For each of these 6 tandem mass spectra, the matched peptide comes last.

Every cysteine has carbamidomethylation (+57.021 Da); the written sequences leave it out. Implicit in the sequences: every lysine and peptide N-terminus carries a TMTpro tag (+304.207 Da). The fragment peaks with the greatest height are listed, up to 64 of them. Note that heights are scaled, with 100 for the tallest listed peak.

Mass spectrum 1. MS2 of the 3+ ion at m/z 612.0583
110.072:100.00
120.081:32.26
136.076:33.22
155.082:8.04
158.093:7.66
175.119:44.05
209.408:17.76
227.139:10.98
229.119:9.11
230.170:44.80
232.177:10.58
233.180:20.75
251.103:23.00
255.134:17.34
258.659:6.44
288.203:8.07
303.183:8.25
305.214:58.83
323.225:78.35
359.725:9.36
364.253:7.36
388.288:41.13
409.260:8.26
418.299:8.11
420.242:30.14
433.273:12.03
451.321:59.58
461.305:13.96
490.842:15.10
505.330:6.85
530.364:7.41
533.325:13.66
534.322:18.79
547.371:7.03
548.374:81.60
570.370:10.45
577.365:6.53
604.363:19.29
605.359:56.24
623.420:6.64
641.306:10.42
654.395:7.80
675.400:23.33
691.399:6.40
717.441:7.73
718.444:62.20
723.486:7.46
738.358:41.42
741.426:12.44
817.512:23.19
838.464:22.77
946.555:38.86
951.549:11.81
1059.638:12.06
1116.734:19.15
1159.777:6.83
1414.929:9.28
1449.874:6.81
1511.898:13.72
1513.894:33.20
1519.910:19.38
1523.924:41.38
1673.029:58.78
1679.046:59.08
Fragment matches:
- 136.08: imm. Y
- 305.21: intact tag
- 420.24: b1
- 451.32: y1
- 505.33: a2
- 533.33: b2
- 604.36: b3
- 675.40: b4
- 838.46: b5
- 951.55: b6
- 1159.78: y4
- 1414.93: y7
Candidate: DIAAYIKK (99%)
Precursor error: -0.8 ppm | Intensity explained: 19% | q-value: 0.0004

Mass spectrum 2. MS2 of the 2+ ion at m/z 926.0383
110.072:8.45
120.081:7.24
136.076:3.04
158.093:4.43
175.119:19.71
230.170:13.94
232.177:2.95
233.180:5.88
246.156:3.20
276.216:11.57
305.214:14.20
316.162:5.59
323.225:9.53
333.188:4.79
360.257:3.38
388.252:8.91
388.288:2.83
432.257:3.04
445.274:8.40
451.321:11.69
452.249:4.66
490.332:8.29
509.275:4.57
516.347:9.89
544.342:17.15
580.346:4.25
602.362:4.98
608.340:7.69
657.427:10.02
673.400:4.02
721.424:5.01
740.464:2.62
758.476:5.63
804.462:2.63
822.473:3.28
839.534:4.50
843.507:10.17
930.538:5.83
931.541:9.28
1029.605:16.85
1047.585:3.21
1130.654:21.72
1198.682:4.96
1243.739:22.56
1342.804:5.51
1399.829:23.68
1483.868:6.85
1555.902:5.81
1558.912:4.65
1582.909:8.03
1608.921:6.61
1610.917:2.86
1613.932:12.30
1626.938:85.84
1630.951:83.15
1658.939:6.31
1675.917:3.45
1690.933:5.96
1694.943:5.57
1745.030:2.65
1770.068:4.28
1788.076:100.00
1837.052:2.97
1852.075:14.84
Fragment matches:
- 158.09: y1-NH3
- 175.12: y1
- 246.16: y2
- 305.21: intact tag
- 316.16: y3-NH3
- 333.19: y3
- 432.26: y4
- 445.27: b2-CH4SO
- 452.25: b1
- 509.28: b2
- 544.34: b3-CH4SO
- 580.35: a3
- 602.36: y6
- 608.34: b3
- 657.43: b4-CH4SO
- 673.40: y7
- 721.42: b4
- 758.48: b5-CH4SO
- 804.46: b5-H2O
- 822.47: b5
- 843.51: y9
- 930.54: y10
- 1029.61: y11
- 1047.59: b8-H2O
- 1130.65: y12
- 1243.74: y13
- 1342.80: y14
- 1399.83: y15
- 1658.94: b15-H2O
Candidate: M(ox)GVITVSGLAGLVSAR (99%)
Precursor error: +0.0 ppm | Intensity explained: 34% | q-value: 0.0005

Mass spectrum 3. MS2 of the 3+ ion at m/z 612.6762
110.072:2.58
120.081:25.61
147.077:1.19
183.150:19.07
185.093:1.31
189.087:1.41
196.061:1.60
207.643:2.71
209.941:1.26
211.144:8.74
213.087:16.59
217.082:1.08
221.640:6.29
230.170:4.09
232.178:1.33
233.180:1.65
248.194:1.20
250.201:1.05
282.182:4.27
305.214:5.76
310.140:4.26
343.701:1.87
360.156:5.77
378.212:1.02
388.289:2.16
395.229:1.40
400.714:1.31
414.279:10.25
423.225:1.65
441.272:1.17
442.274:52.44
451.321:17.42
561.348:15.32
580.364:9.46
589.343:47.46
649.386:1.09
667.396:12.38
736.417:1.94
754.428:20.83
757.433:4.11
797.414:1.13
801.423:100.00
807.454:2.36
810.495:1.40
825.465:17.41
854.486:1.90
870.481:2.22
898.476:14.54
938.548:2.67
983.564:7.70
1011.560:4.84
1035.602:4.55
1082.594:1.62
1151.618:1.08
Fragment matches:
- 110.07: imm. H
- 120.08: imm. F
- 183.15: int PL-CO
- 185.09: int PD-CO
- 189.09: int SE-CO
- 211.14: int PL
- 213.09: int PD
- 217.08: int SE
- 221.64: b1 2+
- 282.18: int PLA
- 305.21: intact tag
- 310.14: int PDP
- 343.70: b3 2+
- 360.16: int FPD
- 414.28: a1
- 423.23: int PDPL
- 442.27: b1
- 451.32: y1
- 561.35: a2
- 580.36: y2
- 589.34: b2
- 649.39: y3-H2O
- 667.40: y3
- 736.42: y4-H2O
- 754.43: y4
- 801.42: b4
- 807.45: y5-H2O
- 825.47: y5
- 870.48: a5
- 898.48: b5
- 938.55: y6
- 983.56: a6
- 1011.56: b6
- 1035.60: y7
- 1082.59: b7
- 1151.62: b8-H2O
Candidate: HFPDPLASSEK (99%)
Precursor error: -0.4 ppm | Intensity explained: 93% | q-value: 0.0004

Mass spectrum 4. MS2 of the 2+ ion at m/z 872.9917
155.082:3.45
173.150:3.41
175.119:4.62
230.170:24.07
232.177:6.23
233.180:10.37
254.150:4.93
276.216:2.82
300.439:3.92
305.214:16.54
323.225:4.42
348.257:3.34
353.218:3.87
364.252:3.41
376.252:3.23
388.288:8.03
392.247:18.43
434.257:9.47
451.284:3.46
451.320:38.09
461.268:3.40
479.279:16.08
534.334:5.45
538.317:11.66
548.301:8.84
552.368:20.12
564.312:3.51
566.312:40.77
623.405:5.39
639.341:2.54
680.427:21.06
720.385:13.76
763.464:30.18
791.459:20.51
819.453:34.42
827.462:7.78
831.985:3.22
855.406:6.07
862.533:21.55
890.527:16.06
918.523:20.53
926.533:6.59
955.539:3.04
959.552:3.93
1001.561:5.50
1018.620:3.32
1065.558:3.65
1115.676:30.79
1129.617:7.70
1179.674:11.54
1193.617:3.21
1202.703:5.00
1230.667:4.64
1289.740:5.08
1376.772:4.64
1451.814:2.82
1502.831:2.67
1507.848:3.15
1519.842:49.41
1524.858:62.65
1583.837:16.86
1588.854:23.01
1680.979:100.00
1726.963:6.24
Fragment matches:
- 254.15: int PGV
- 305.21: intact tag
- 353.22: int PGVV
- 364.25: a1
- 392.25: b1
- 451.28: a2
- 451.32: y1
- 461.27: b2-H2O
- 479.28: b2
- 538.32: a3
- 548.30: b3-H2O
- 552.37: y2
- 566.31: b3
- 623.41: y3
- 680.43: y4
- 720.39: b5
- 763.46: y5-CH4SO
- 791.46: a6
- 819.45: b6
- 827.46: y5
- 862.53: y6-CH4SO
- 890.53: a7
- 918.52: b7
- 926.53: y6
- 1001.56: b8-CH4SO
- 1018.62: y8-CH4SO
- 1065.56: b8
- 1115.68: y9-CH4SO
- 1129.62: b10-CH4SO
- 1179.67: y9
- 1193.62: b10
- 1202.70: y10-CH4SO
- 1230.67: b11-CH4SO
- 1289.74: y11-CH4SO
Candidate: SSSPGVVM(ox)GATK (99%)
Precursor error: +0.1 ppm | Intensity explained: 55% | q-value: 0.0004

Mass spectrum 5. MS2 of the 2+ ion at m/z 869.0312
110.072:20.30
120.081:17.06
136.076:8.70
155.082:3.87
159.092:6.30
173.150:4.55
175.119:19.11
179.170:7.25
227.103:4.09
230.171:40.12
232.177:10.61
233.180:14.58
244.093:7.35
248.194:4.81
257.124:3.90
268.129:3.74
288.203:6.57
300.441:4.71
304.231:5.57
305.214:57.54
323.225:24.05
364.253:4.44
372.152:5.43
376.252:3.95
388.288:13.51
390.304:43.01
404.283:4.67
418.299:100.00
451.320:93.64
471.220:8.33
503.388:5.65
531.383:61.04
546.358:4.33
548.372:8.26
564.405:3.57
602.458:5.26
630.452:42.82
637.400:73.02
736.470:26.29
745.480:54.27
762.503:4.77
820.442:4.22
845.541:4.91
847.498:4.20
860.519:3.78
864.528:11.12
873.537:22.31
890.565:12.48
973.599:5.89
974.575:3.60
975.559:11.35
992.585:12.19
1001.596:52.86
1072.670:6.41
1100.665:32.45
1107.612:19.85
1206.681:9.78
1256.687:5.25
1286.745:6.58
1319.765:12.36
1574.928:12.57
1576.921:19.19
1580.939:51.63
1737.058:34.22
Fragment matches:
- 159.09: imm. W
- 244.09: int DQ
- 257.12: int QQ
- 305.21: intact tag
- 372.15: int DQQ
- 390.30: a1
- 418.30: b1
- 451.32: y1
- 471.22: int VDQQ
- 503.39: a2
- 531.38: b2
- 602.46: a3
- 630.45: b3
- 637.40: y2
- 736.47: y3
- 745.48: b4
- 845.54: a5
- 847.50: y4-NH3
- 860.52: prec-NH3 2+
- 864.53: y4
- 873.54: b5
- 973.60: a6
- 975.56: y5-NH3
- 992.59: y5
- 1001.60: b6
- 1072.67: a7
- 1100.67: b7
- 1107.61: y6
- 1206.68: y7
- 1286.75: b8
- 1319.77: y8
- 1737.06: prec
Candidate: ILVDQQVWK (99%)
Precursor error: -0.2 ppm | Intensity explained: 70% | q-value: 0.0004

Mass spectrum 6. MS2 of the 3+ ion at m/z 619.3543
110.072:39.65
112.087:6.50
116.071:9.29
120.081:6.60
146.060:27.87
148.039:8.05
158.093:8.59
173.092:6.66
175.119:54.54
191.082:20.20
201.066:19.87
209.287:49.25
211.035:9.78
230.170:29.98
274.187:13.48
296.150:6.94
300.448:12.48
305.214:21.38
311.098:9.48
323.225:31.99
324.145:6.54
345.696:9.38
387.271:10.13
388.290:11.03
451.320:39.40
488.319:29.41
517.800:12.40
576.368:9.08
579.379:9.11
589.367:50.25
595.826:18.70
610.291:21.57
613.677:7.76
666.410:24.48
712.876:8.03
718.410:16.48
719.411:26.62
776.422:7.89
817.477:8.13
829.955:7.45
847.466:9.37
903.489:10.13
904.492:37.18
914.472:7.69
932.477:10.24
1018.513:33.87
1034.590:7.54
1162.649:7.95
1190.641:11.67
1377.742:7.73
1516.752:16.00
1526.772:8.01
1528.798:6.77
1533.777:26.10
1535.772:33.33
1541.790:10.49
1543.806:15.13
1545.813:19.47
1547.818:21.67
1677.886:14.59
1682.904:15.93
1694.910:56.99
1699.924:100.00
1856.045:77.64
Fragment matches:
- 112.09: imm. R-NH3
- 305.21: intact tag
- 345.70: b3 2+
- 451.32: y1
- 579.38: y2
- 595.83: b8 2+
- 613.68: prec-NH3 3+
- 666.41: y3
- 932.48: b6-NH3
- 1162.65: a8
- 1190.64: b8
- 1856.05: prec
Candidate: NRDASTLQSQK (90%)
Precursor error: +0.1 ppm | Intensity explained: 19% | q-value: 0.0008

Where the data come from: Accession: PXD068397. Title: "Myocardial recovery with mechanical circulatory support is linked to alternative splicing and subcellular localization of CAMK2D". Sample from Homo sapiens. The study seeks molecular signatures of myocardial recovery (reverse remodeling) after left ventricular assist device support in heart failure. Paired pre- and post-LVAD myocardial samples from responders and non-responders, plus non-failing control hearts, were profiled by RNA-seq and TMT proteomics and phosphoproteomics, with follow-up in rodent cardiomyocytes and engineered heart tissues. The proteins underwent trypsin digestion. Instrument of acquisition: Q Exactive HF-X. Fragment peaks have been charge-reduced to 1+ wherever their charge could be determined.